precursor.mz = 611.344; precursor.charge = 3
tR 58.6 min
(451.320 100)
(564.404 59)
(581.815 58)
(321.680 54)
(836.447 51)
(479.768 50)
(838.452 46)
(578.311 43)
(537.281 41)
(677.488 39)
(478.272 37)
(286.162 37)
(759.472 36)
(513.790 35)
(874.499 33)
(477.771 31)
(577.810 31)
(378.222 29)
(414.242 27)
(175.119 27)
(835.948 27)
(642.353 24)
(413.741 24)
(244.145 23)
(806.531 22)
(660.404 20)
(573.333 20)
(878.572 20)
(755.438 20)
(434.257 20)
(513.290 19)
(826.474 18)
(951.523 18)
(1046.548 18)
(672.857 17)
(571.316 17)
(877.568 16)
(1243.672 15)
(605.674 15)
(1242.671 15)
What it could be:
- (tmtpro)-REPVGN(deam)DVATILSR: secure, 98%
Calculated monoisotopic mass: 1831.0124 Da
Backbone bonds with an ion: 8 of 13
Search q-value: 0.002
Stretches of unproven order: R1-E2, P3-V4, G5-N6, I11-S13
Assignments:
175.119: y(1)
413.741: b(5)-NH3++
479.768: b(6)++
537.281: b(7)++
573.333: b(2)-NH3
577.810: b(8)-H2O++
578.311: b(8)-H2O++ isotope
605.674: prec-NH3+++
660.404: y(6)
672.857: b(10)++
759.472: y(7)
826.474: b(5)-NH3
874.499: y(8)
1046.548: y(10)
1242.671: y(12)
1243.672: b(9)

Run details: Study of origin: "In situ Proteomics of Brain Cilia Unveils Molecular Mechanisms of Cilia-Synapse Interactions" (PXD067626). The sample was prepared from Mus musculus. Recorded for this sample: extract: streptavidin-enriched biotinylated proteins; fraction: fraction 5. Proteins were subjected to digestion with trypsin. Fragmentation = HCD.